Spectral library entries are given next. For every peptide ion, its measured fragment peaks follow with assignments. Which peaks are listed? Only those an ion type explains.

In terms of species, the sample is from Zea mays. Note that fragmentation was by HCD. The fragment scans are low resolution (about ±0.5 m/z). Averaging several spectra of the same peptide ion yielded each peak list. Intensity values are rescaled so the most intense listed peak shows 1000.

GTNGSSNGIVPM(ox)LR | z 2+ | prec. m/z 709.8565
<peaks>
175.1 <220> y1
330.2 <89> b4
399.2 <105> b5-H2O
435.3 <96> y3
532.4 <1000> y4
533.4 <227> y4 isotope
631.4 <491> y5
632.5 <158> y5 isotope
658.3 <137> b8-NH3
700.8 <90> prec-H2O++
744.5 <106> y6
801.6 <276> y7
802.6 <119> y7 isotope
915.6 <243> y8
1002.6 <290> y9
1089.7 <105> y10
1146.7 <138> y11
</peaks>
Estimated probability: 0.99